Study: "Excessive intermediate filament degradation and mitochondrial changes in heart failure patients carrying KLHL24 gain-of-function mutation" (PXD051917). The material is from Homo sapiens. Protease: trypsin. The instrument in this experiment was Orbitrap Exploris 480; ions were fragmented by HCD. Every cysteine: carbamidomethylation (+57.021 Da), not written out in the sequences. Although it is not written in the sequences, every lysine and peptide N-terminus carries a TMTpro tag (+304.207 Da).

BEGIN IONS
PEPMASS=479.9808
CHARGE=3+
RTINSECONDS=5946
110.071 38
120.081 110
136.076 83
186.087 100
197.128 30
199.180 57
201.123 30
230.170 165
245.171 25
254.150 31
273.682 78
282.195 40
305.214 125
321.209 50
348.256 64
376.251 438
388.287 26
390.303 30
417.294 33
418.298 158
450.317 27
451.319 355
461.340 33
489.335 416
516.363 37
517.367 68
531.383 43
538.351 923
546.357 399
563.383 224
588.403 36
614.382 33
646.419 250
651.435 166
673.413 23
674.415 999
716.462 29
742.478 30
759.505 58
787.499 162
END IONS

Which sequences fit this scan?
ALGQLISK
Chance of being right: 99%

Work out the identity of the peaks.
186.087 → int. GQ
201.123 → int. IS
305.214 → whole tag
348.256 → a1
376.251 → b1
451.319 → y1
461.340 → a2
489.335 → b2
538.351 → y2
546.357 → b3
646.419 → a4
651.435 → y3
674.415 → b4
759.505 → a5
787.499 → b5

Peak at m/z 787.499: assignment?
That's b5 at m/z 787.499, in other words the first 5 residues (ALGQL), charge 1+.